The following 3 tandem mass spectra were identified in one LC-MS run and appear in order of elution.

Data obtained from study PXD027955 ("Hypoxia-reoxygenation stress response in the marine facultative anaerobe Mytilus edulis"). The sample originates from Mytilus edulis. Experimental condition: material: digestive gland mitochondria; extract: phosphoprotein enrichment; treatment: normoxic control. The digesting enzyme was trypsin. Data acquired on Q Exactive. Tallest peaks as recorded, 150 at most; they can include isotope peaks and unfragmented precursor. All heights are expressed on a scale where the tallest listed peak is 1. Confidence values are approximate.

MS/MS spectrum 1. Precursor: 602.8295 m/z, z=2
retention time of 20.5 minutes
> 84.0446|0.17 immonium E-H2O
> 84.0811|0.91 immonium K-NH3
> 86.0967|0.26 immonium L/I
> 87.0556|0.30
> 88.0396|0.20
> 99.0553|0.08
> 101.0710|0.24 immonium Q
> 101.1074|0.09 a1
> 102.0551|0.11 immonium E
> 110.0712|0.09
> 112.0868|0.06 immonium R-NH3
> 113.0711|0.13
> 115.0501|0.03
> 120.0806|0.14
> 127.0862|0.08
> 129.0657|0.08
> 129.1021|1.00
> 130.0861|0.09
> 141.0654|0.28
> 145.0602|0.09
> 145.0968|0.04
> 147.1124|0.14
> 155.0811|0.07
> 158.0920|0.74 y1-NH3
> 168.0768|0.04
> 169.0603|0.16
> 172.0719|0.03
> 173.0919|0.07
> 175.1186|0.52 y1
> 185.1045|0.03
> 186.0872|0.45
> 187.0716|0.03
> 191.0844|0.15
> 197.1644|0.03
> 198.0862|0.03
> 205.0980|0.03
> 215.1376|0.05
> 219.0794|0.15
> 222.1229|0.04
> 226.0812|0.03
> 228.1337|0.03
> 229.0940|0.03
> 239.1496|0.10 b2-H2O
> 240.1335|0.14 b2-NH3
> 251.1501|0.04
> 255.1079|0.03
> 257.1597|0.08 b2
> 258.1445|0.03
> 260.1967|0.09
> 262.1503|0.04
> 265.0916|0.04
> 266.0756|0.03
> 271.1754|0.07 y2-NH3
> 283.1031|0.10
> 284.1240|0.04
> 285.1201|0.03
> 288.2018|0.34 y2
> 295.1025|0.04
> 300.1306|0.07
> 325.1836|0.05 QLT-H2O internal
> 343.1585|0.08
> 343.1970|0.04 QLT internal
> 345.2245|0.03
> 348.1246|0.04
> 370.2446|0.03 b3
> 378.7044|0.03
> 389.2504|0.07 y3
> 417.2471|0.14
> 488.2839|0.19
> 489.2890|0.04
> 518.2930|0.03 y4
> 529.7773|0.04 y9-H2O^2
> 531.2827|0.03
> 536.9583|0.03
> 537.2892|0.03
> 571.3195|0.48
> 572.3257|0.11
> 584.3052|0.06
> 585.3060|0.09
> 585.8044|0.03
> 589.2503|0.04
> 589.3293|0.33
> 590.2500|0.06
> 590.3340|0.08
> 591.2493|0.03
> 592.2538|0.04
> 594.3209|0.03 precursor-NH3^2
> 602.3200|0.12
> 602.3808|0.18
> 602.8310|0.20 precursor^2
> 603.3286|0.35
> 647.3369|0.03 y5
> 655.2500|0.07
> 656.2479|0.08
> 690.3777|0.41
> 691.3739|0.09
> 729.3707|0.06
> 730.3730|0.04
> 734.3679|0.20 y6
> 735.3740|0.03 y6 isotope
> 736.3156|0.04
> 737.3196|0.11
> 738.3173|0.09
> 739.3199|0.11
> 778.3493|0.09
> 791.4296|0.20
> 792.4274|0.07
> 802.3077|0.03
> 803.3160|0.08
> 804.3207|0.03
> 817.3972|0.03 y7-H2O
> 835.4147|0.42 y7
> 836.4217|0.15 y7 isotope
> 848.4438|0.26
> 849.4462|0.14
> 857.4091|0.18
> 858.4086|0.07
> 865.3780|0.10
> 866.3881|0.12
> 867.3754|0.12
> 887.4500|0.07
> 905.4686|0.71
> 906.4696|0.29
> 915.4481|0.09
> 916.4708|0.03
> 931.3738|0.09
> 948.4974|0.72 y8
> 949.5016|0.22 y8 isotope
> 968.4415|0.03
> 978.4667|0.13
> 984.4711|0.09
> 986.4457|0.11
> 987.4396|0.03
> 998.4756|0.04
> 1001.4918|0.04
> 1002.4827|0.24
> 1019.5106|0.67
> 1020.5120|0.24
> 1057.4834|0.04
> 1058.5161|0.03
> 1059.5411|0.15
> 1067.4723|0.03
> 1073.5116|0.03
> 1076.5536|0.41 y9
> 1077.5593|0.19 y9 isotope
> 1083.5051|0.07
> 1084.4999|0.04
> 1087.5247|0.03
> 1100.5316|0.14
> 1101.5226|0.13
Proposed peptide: KQLTSEETIR, probability 0.99
Theoretical neutral mass: 1203.6459 Da | Matched intensity: 33% | Backbone bonds with an ion: 9 of 9 | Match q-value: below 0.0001
Apparently also in the isolation window: NANGGTTTAELR, 2+, precursor 602.80. Ions: b2 = 186.0872, b3 = 300.1306, y3 = 417.2471, y4 = 488.2839, y5 = 589.3293, y6 = 690.3777, y7 = 791.4296, y8 = 848.4438, y9 = 905.4686, y10 = 1019.5106

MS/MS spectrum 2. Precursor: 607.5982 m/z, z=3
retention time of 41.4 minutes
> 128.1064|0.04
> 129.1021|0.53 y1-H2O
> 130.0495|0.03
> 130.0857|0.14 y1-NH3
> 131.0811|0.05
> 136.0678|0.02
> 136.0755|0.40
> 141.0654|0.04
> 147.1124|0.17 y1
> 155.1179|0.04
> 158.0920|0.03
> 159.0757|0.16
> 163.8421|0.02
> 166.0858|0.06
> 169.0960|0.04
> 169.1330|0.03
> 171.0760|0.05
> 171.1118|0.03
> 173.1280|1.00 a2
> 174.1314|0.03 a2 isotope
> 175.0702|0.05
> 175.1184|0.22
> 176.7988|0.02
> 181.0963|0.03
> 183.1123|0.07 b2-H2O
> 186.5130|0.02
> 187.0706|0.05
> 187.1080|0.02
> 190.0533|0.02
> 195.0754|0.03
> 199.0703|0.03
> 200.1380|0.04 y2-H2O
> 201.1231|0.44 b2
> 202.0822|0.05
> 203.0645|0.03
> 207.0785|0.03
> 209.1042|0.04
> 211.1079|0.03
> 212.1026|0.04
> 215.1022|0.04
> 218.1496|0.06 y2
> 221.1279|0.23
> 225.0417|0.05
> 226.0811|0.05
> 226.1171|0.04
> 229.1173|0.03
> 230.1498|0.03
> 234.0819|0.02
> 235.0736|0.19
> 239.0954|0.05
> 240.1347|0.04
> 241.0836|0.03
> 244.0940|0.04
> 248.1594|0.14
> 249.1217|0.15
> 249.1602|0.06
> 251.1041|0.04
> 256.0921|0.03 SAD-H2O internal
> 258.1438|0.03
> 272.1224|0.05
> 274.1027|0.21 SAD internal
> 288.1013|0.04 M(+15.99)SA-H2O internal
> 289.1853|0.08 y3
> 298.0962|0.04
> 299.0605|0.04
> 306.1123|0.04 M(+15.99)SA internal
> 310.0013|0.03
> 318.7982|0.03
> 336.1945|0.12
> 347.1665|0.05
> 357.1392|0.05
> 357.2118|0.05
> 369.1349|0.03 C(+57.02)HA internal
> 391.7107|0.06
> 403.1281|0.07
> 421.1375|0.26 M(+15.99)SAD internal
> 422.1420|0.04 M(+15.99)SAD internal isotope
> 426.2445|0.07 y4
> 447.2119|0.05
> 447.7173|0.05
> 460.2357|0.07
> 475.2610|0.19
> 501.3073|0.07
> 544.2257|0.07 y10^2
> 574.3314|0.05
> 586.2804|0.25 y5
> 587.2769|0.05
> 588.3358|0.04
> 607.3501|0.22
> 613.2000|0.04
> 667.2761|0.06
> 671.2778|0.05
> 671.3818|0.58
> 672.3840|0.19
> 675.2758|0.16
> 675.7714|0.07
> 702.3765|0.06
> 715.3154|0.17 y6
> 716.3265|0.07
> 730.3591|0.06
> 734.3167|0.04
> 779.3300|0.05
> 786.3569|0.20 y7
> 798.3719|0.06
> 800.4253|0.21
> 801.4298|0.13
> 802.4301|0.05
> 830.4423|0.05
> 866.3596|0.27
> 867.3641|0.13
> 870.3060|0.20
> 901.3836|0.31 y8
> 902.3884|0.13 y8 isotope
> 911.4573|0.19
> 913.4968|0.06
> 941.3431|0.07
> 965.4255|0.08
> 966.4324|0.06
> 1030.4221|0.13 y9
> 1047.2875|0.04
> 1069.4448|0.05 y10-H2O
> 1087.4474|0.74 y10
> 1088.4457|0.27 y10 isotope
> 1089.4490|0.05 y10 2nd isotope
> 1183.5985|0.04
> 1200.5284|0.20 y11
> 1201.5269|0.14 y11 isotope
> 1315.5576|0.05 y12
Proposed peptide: TVM(+15.99)SADIGEDAEC(+57.02)HAAK, probability 0.99
Theoretical neutral mass: 1819.7717 Da | Matched intensity: 45% | Backbone bonds with an ion: 13 of 16 | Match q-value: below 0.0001

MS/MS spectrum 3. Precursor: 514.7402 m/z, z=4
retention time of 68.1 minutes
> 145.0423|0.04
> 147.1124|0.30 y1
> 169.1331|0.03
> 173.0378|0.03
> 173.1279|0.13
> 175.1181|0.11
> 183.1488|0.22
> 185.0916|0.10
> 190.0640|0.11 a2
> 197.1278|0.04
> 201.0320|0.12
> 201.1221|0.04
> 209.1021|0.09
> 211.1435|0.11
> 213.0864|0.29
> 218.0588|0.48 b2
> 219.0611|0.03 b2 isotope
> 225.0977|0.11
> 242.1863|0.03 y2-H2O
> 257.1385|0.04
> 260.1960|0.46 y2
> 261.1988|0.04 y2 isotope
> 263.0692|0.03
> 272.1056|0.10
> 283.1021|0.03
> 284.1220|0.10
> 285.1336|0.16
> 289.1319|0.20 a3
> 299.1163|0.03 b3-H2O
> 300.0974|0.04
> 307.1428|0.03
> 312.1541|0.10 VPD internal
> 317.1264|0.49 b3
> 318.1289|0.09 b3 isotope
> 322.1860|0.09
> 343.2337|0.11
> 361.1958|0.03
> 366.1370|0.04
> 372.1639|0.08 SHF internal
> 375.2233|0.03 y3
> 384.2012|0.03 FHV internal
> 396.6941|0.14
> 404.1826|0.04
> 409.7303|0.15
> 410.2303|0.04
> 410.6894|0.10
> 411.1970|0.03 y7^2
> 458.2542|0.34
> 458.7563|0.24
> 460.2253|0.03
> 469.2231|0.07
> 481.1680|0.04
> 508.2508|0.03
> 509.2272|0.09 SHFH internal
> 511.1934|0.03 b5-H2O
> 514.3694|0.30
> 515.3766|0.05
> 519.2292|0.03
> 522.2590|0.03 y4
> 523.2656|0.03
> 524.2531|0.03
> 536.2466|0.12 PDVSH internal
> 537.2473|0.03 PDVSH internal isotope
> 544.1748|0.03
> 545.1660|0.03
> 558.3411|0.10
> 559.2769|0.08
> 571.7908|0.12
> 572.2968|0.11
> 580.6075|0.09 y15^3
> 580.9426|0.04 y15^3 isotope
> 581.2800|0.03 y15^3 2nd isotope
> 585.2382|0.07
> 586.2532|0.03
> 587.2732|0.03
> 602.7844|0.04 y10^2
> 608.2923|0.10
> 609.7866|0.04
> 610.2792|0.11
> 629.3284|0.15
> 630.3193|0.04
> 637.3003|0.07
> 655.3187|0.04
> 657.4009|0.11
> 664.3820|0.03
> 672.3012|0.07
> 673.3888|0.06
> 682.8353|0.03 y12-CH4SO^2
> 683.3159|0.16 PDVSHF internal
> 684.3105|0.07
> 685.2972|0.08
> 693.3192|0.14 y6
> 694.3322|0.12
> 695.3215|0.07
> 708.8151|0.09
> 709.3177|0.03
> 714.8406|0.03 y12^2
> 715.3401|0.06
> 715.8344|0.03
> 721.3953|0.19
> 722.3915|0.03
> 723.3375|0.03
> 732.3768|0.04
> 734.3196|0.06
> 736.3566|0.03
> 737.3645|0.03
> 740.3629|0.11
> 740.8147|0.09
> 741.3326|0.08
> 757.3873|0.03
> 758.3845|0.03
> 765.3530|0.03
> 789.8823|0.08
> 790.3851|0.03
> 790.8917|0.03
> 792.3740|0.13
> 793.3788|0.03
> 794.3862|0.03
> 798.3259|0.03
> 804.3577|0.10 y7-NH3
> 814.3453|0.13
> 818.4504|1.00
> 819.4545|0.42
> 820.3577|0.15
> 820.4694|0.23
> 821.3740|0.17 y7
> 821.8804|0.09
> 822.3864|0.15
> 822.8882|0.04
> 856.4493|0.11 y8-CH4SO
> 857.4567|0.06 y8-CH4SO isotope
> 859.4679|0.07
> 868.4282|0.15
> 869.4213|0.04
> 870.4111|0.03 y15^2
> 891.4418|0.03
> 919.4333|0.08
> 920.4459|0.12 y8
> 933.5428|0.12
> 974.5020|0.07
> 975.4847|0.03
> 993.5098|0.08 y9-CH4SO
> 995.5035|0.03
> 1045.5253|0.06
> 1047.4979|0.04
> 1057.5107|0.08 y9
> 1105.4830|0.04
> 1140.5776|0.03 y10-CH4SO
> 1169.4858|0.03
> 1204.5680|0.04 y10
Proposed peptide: C(+57.02)GVPDVSHFHVQGNM(+15.99)DIK, probability 0.99
Theoretical neutral mass: 2054.9302 Da | Matched intensity: 30% | Backbone bonds with an ion: 12 of 17 | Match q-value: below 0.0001